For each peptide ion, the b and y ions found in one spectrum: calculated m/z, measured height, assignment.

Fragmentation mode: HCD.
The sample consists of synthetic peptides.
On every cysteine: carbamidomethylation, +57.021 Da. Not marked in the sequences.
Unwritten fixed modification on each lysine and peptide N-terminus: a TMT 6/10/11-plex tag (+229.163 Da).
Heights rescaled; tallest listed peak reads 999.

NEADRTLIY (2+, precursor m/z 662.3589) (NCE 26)
<pre>
m/z 182.081; rel_int 70; assignment y1
m/z 295.165; rel_int 80; assignment y2
m/z 344.213; rel_int 90; assignment b1
m/z 408.214; rel_int 140; assignment b5^2+
m/z 458.738; rel_int 100; assignment b6^2+
m/z 473.256; rel_int 170; assignment b2
m/z 515.280; rel_int 320; assignment b7^2+
m/z 544.293; rel_int 70; assignment b3
m/z 571.822; rel_int 999; assignment b8^2+
m/z 659.320; rel_int 559; assignment b4
m/z 665.398; rel_int 609; assignment y5
m/z 851.462; rel_int 120; assignment y7
m/z 980.505; rel_int 100; assignment y8
m/z 1029.553; rel_int 70; assignment b7
</pre>

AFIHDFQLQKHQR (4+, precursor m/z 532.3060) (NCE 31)
<pre>
m/z 175.119; rel_int 207; assignment y1
m/z 301.207; rel_int 34; assignment b1
m/z 303.178; rel_int 34; assignment y2
m/z 349.713; rel_int 258; assignment b4^2+
m/z 407.226; rel_int 517; assignment b5^2+
m/z 438.593; rel_int 17; assignment y8^3+
m/z 440.236; rel_int 34; assignment y3
m/z 448.276; rel_int 241; assignment b2
m/z 463.280; rel_int 69; assignment y5^2+
m/z 480.761; rel_int 86; assignment b6^2+
m/z 519.822; rel_int 190; assignment y6^2+
m/z 522.621; rel_int 293; assignment y10^3+
m/z 544.790; rel_int 86; assignment b7^2+
m/z 561.360; rel_int 620; assignment b3
m/z 562.996; rel_int 34; assignment b10^3+
m/z 583.851; rel_int 276; assignment y7^2+
m/z 601.332; rel_int 34; assignment b8^2+
m/z 608.682; rel_int 17; assignment b11^3+
m/z 651.368; rel_int 52; assignment b12^3+
m/z 657.386; rel_int 792; assignment y8^2+
m/z 665.361; rel_int 17; assignment b9^2+
m/z 698.419; rel_int 69; assignment b4
m/z 714.899; rel_int 999; assignment y9^2+
m/z 783.429; rel_int 121; assignment y10^2+
m/z 813.446; rel_int 34; assignment b5
</pre>

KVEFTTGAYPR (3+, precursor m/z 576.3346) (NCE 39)
<pre>
m/z 175.119; rel_int 330; assignment y1
m/z 272.172; rel_int 240; assignment y2
m/z 294.218; rel_int 340; assignment b1^2+
m/z 343.752; rel_int 140; assignment b2^2+
m/z 408.273; rel_int 679; assignment b3^2+
m/z 435.235; rel_int 80; assignment y3
m/z 481.807; rel_int 230; assignment b4^2+
m/z 532.331; rel_int 230; assignment b5^2+
m/z 563.294; rel_int 210; assignment y5
m/z 582.855; rel_int 210; assignment b6^2+
m/z 587.428; rel_int 70; assignment b1
m/z 611.366; rel_int 999; assignment b7^2+
m/z 646.884; rel_int 839; assignment b8^2+
m/z 664.341; rel_int 230; assignment y6
m/z 728.416; rel_int 120; assignment b9^2+
m/z 765.389; rel_int 220; assignment y7
m/z 776.942; rel_int 110; assignment b10^2+
m/z 815.539; rel_int 60; assignment b3
m/z 912.457; rel_int 230; assignment y8
m/z 1041.500; rel_int 160; assignment y9
m/z 1140.568; rel_int 110; assignment y10
</pre>

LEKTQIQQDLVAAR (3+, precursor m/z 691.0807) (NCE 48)
<pre>
m/z 175.119; rel_int 999; assignment y1
m/z 246.156; rel_int 140; assignment y2
m/z 317.193; rel_int 200; assignment y3
m/z 343.254; rel_int 330; assignment b1
m/z 415.281; rel_int 130; assignment b3^2+
m/z 416.262; rel_int 140; assignment y4
m/z 465.805; rel_int 140; assignment b4^2+
m/z 472.297; rel_int 280; assignment b2
m/z 529.346; rel_int 649; assignment y5
m/z 529.834; rel_int 460; assignment b5^2+
m/z 586.376; rel_int 110; assignment b6^2+
m/z 644.373; rel_int 70; assignment y6
m/z 650.405; rel_int 100; assignment b7^2+
m/z 714.435; rel_int 20; assignment b8^2+
m/z 771.948; rel_int 130; assignment b9^2+
m/z 900.490; rel_int 50; assignment y8
m/z 1013.574; rel_int 30; assignment y9
m/z 1058.661; rel_int 20; assignment b5
m/z 1141.632; rel_int 20; assignment y10
m/z 1242.680; rel_int 20; assignment y11
</pre>

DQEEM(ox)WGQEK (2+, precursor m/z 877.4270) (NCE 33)
<pre>
m/z 345.197; rel_int 999; assignment b1
m/z 376.276; rel_int 979; assignment y1
m/z 473.256; rel_int 360; assignment b2
m/z 505.318; rel_int 410; assignment y2
m/z 602.298; rel_int 470; assignment b3
m/z 633.377; rel_int 180; assignment y3
m/z 690.398; rel_int 649; assignment y4
m/z 731.341; rel_int 649; assignment b4
m/z 876.478; rel_int 400; assignment y5
m/z 1023.513; rel_int 70; assignment y6
m/z 1064.456; rel_int 60; assignment b6
m/z 1121.477; rel_int 20; assignment b7
m/z 1152.556; rel_int 50; assignment y7
m/z 1249.536; rel_int 40; assignment b8
m/z 1281.598; rel_int 20; assignment y8
m/z 1378.578; rel_int 40; assignment b9
m/z 1409.657; rel_int 20; assignment y9
</pre>

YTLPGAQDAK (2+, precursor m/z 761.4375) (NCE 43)
<pre>
m/z 376.276; rel_int 300; assignment y1
m/z 393.234; rel_int 699; assignment b1
m/z 447.313; rel_int 769; assignment y2
m/z 458.258; rel_int 30; assignment y7^2+
m/z 494.281; rel_int 999; assignment b2
m/z 562.340; rel_int 160; assignment y3
m/z 607.365; rel_int 330; assignment b3
m/z 690.398; rel_int 90; assignment y4
m/z 704.418; rel_int 10; assignment b4
m/z 761.435; rel_int 200; assignment y5
m/z 818.457; rel_int 80; assignment y6
m/z 832.477; rel_int 30; assignment b6
m/z 915.510; rel_int 440; assignment y7
m/z 960.535; rel_int 10; assignment b7
m/z 1028.594; rel_int 40; assignment y8
m/z 1075.562; rel_int 40; assignment b8
m/z 1129.641; rel_int 30; assignment y9
m/z 1146.599; rel_int 10; assignment b9
</pre>

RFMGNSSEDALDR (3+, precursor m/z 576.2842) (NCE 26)
<pre>
m/z 175.119; rel_int 529; assignment y1
m/z 193.639; rel_int 10; assignment b1^2+
m/z 267.173; rel_int 10; assignment b2^2+
m/z 290.146; rel_int 20; assignment y2
m/z 332.694; rel_int 20; assignment b3^2+
m/z 361.204; rel_int 20; assignment b4^2+
m/z 403.188; rel_int 30; assignment y7^2+
m/z 403.230; rel_int 20; assignment y3
m/z 418.226; rel_int 50; assignment b5^2+
m/z 461.742; rel_int 60; assignment b6^2+
m/z 474.267; rel_int 410; assignment y4
m/z 505.258; rel_int 60; assignment b7^2+
m/z 569.779; rel_int 140; assignment b8^2+
m/z 589.294; rel_int 140; assignment y5
m/z 627.293; rel_int 999; assignment b9^2+
m/z 662.811; rel_int 210; assignment b10^2+
m/z 664.380; rel_int 10; assignment b3
m/z 718.337; rel_int 80; assignment y6
m/z 719.353; rel_int 160; assignment b11^2+
m/z 776.867; rel_int 969; assignment b12^2+
m/z 805.369; rel_int 90; assignment y7
m/z 835.445; rel_int 10; assignment b5
m/z 892.401; rel_int 40; assignment y8
m/z 1006.444; rel_int 10; assignment y9
m/z 1063.465; rel_int 10; assignment y10
</pre>

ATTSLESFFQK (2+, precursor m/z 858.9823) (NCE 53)
<pre>
m/z 301.207; rel_int 999; assignment b1
m/z 376.276; rel_int 230; assignment y1
m/z 402.255; rel_int 529; assignment b2
m/z 503.303; rel_int 360; assignment b3
m/z 590.335; rel_int 519; assignment b4
m/z 651.403; rel_int 40; assignment y3
m/z 703.419; rel_int 140; assignment b5
m/z 832.461; rel_int 130; assignment b6
m/z 919.493; rel_int 30; assignment b7
</pre>

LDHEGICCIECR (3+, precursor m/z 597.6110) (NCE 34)
<pre>
m/z 175.119; rel_int 290; assignment y1
m/z 298.174; rel_int 300; assignment b3^2+
m/z 335.150; rel_int 220; assignment y2
m/z 362.695; rel_int 390; assignment b4^2+
m/z 391.206; rel_int 999; assignment b5^2+
m/z 447.748; rel_int 130; assignment b6^2+
m/z 449.172; rel_int 80; assignment y6^2+
m/z 458.281; rel_int 440; assignment b2
m/z 464.192; rel_int 170; assignment y3
m/z 527.763; rel_int 60; assignment b7^2+
m/z 577.276; rel_int 250; assignment y4
m/z 595.340; rel_int 290; assignment b3
m/z 724.383; rel_int 70; assignment b4
m/z 737.307; rel_int 330; assignment y5
m/z 781.404; rel_int 170; assignment b5
m/z 894.488; rel_int 80; assignment b6
m/z 897.338; rel_int 609; assignment y6
m/z 1010.422; rel_int 70; assignment y7
m/z 1067.443; rel_int 240; assignment y8
</pre>

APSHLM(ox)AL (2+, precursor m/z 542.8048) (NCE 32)
<pre>
m/z 132.102; rel_int 10; assignment y1
m/z 203.139; rel_int 30; assignment y2
m/z 301.207; rel_int 80; assignment b1
m/z 311.679; rel_int 659; assignment b4^2+
m/z 350.174; rel_int 130; assignment y3
m/z 368.221; rel_int 579; assignment b5^2+
m/z 398.260; rel_int 10; assignment b2
m/z 441.739; rel_int 999; assignment b6^2+
m/z 463.258; rel_int 80; assignment y4
m/z 477.257; rel_int 320; assignment b7^2+
m/z 485.292; rel_int 140; assignment b3
m/z 622.351; rel_int 360; assignment b4
m/z 735.435; rel_int 160; assignment b5
m/z 784.402; rel_int 10; assignment y7
</pre>

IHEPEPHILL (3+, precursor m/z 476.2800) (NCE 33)
<pre>
m/z 132.102; rel_int 40; assignment y1
m/z 240.660; rel_int 180; assignment b2^2+
m/z 245.186; rel_int 140; assignment y2
m/z 305.182; rel_int 150; assignment b3^2+
m/z 343.254; rel_int 130; assignment b1
m/z 353.708; rel_int 60; assignment b4^2+
m/z 409.742; rel_int 40; assignment y7^2+
m/z 418.229; rel_int 110; assignment b5^2+
m/z 466.756; rel_int 250; assignment b6^2+
m/z 480.313; rel_int 370; assignment b2
m/z 495.329; rel_int 10; assignment y4
m/z 535.285; rel_int 999; assignment b7^2+
m/z 591.827; rel_int 80; assignment b8^2+
m/z 609.356; rel_int 270; assignment b3
m/z 818.477; rel_int 60; assignment y7
m/z 835.451; rel_int 210; assignment b5
m/z 932.504; rel_int 30; assignment b6
</pre>